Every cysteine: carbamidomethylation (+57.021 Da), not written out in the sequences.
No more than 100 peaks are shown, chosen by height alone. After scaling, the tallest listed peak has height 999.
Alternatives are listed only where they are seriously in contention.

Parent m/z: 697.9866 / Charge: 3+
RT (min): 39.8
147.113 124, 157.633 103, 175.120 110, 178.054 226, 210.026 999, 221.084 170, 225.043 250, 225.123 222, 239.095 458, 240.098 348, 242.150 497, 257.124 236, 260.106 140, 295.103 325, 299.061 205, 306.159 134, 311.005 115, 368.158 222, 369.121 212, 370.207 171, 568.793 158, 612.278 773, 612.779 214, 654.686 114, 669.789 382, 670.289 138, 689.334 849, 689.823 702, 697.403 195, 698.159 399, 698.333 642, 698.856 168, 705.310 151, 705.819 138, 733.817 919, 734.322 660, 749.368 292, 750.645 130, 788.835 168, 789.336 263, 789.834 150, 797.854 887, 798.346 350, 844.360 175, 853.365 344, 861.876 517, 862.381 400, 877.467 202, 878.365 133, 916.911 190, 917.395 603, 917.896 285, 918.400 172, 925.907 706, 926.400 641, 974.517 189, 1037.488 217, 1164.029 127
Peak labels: y(1) +R 175.120 | y(2) +M 306.159 | y(11)^2 612.278 | y(12)^2 +D 669.789 | y(13)^2 +A 705.310 | y(14)^2 +G 733.817 | y(15)^2 +Q 797.854 | y(16)^2 +Q 861.876 | y(17)^2 +Q 925.907 | b(2) +LQ 242.150 | b(3) +Q 370.207 | y(15)-H2O^2 788.835 | y(15)-NH3^2 789.336 | y(16)-NH3^2 853.365 | y(17)-H2O^2 916.911 | y(17)-NH3^2 917.395 | b(2)-NH3 225.123 | QQ internal 257.124 | y(11)^2 13C 612.779 | y(12)^2 13C 670.289 | y(14)^2 13C 734.322 | y(15)-NH3^2 13C 789.834 | y(16)^2 13C 862.381 | y(17)-NH3^2 13C 917.896 | y(17)-NH3^2 13C2 918.400
Best candidate: LQQQQGADGSGSTNEREMR
Probability: 99%
Error: -0.9 ppm
Share of listed intensity explained: 49%
Cleavages seen: 9 of 18

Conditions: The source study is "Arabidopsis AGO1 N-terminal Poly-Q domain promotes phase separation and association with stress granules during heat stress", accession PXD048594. Species sampled: Arabidopsis thaliana. Conditions of this sample: material: seedlings, GFP immunoprecipitate. Protein digestion was performed with trypsin. Which instrument? Q Exactive Plus.